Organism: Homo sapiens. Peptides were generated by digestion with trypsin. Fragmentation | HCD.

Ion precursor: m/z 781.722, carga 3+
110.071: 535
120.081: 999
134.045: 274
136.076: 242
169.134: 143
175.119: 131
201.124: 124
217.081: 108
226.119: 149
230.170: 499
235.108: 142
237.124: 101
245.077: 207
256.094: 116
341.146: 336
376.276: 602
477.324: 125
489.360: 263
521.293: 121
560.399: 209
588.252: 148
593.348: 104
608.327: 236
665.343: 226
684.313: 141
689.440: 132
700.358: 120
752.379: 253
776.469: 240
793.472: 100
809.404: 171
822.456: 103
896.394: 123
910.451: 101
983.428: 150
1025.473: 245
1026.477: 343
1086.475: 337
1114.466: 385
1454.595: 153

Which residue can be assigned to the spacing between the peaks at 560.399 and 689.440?
They sit 129.041 apart, and that matches glutamate (E) (residue mass 129.043).

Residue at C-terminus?
Lysine, written K.

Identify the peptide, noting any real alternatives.
1. [+42.0106]-MERPQPDSMPQDLSEALK[+229.1629]: almost certain, 99%

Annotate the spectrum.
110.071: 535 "?"
120.081: 999 "?"
134.045: 274 "?"
136.076: 242 "?"
169.134: 143 "?"
175.119: 131 "?"
201.124: 124 "?"
217.081: 108 "?"
226.119: 149 "?"
230.170: 499 "whole tag"
235.108: 142 "?"
237.124: 101 "?"
245.077: 207 "?"
256.094: 116 "?"
341.146: 336 "internal QPD"
376.276: 602 "y1"
477.324: 125 "?"
489.360: 263 "y2"
521.293: 121 "?"
560.399: 209 "y3"
588.252: 148 "?"
593.348: 104 "?"
608.327: 236 "?"
665.343: 226 "?"
684.313: 141 "b5"
689.440: 132 "y4"
700.358: 120 "?"
752.379: 253 "?"
776.469: 240 "y5"
793.472: 100 "?"
809.404: 171 "?"
822.456: 103 "?"
896.394: 123 "b7"
910.451: 101 "?"
983.428: 150 "b8"
1025.473: 245 "?"
1026.477: 343 "?"
1086.475: 337 "a9"
1114.466: 385 "b9"
1454.595: 153 "b12"

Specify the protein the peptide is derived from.
Heme oxygenase 1 (HMOX1, P09601), residues 1 to 18.

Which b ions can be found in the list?
b5, b7, b8, b9 and b12.